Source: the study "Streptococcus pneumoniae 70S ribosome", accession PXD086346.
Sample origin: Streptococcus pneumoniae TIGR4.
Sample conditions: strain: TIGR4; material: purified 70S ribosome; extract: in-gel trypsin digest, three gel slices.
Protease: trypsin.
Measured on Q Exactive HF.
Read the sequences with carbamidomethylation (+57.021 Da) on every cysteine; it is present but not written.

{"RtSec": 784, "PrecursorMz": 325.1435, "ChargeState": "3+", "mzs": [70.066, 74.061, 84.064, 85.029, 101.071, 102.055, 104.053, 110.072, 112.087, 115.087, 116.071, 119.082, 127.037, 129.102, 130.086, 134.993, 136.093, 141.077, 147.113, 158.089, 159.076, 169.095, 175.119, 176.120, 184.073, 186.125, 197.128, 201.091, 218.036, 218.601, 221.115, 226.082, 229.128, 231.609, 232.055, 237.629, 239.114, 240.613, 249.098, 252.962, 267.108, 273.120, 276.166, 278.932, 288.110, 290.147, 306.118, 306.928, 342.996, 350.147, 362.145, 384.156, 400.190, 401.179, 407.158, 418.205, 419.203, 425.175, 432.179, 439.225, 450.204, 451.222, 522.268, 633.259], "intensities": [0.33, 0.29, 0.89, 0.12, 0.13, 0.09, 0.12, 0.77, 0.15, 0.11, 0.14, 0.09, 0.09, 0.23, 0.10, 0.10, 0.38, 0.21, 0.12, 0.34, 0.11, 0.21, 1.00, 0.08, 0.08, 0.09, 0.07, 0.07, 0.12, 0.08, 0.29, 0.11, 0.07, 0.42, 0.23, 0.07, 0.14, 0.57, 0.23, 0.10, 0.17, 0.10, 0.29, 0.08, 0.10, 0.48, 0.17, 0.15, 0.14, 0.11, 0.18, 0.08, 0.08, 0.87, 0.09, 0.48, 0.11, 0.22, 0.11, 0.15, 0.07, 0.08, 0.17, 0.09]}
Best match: GEHTMQDR (very likely)
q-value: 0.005
From protein: Small ribosomal subunit protein uS7 (rpsG, Q97SQ4)
Residues: 112-119
Taxon: Streptococcus pneumoniae
Precursor neutral mass: 972.409 Da
Annotation: 175.119 is y1, 290.147 is y2, 418.205 is y3, 425.175 is b4, 273.120 is y2-NH3, 400.190 is y3-H2O, 401.179 is y3-NH3, 201.091 is y3-NH3++, 633.259 is y5-NH3, 306.118 is b3-H2O, 159.076 is a2, 74.061 is imm. T, 101.071 is imm. Q, 102.055 is imm. E, 104.053 is imm. M, 110.072 is imm. H, 112.087 is imm. R-NH3